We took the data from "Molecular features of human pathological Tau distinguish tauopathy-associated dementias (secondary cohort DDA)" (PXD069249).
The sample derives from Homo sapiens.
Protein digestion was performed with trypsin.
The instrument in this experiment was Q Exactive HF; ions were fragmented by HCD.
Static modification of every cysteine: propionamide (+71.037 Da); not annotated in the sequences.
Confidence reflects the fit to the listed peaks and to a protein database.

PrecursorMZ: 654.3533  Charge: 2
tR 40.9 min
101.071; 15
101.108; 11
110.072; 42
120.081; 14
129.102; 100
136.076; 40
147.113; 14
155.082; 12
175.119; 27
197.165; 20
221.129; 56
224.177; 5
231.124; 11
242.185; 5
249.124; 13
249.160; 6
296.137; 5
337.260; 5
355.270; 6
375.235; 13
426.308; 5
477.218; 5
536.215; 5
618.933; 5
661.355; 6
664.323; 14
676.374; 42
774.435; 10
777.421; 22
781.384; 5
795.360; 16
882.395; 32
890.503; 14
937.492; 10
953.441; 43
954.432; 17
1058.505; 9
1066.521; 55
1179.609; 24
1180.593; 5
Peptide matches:
- KLIASMSSDSLR (prob. 99%)
Mods: none
Calculated monoisotopic mass: 1306.6915 Da
Bonds covered: 8 of 11
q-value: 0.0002
Protein match: Coagulation factor XIII A chain (F13A1, P00488)
Taxon: Homo sapiens
Neutral mass: 1306.692 Da
Interpreted peaks:
101.108  a1
175.119  y1
224.177  b2-H2O
242.185  b2
337.260  b3-H2O
355.270  b3
375.235  y3
426.308  b4
477.218  y9²⁺
664.323  y6
795.360  y7
882.395  y8
953.441  y9
1066.521  y10
1179.609  y11